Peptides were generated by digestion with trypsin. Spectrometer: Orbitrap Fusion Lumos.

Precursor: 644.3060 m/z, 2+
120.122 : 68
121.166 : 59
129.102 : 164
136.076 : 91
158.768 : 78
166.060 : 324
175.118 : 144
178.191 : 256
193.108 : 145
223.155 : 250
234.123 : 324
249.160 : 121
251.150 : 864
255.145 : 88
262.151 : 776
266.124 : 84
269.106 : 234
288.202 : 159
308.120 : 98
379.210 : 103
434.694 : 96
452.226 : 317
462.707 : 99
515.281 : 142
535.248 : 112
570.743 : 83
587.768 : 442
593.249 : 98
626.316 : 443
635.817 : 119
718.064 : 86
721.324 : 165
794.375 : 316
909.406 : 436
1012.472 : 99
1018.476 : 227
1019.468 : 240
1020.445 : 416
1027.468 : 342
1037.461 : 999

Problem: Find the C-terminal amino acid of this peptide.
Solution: Residue: arginine (R).

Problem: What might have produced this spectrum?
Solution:
1) LHQDINDYNR, probability 99%

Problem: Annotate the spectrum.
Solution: {"immonium Y": 136.076, "y1": 175.118, "a2": 223.155, "b2": 251.150, "internal HQ": 266.124, "b3": 379.210, "y3": 452.226, "y9++": 587.768, "y6": 794.375, "y7": 909.406, "y8-H2O": 1019.468, "y8-NH3": 1020.445, "y8": 1037.461}

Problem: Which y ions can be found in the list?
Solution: y1, y3, y6, y7, y8 and y9.

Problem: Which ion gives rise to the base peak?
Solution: m/z 1037.461, ion y8, the last 8 residues (QDINDYNR), charge 1+.

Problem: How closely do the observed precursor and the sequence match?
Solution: m/z (calc) = 644.3075; error = -2.3 ppm.